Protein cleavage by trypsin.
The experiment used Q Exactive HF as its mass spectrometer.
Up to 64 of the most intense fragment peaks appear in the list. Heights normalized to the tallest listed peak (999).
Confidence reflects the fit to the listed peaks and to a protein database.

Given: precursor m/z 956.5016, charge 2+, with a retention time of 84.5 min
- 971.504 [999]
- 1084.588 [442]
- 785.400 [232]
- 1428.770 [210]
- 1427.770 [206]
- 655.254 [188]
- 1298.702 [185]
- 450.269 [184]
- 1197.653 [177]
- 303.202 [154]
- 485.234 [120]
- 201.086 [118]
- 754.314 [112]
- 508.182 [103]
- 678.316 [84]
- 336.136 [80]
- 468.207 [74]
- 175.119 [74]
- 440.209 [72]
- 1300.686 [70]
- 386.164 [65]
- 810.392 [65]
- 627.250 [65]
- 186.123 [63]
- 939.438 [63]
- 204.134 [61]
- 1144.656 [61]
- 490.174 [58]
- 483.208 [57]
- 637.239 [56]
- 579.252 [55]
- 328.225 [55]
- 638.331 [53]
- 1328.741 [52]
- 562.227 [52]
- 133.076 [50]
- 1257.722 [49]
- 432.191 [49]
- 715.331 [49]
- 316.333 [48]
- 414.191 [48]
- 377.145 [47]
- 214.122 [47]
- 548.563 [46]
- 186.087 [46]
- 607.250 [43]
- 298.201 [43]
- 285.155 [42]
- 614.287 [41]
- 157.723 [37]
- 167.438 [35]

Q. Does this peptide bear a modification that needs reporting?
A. Nope.

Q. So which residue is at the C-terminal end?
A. R (arginine).

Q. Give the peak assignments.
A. 175.119 [y1 +R] | 971.504 [y8] | 1084.588 [y9 +L] | 1197.653 [y10 +I] | 1298.702 [y11 +T] | 1427.770 [y12 +E] | 201.086 [b2 +AE] | 386.164 [b4 +AN] | 485.234 [b5 +V] | 614.287 [b6 +E] | 715.331 [b7 +T] | 468.207 [b5-NH3] | 810.392 [b8-H2O] | 186.087 [AN internal] | 285.155 [ANV internal] | 328.225 [TIL internal] | 1428.770 [y12+i]

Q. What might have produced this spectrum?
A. AEANVETILPGYTHLQR 0.99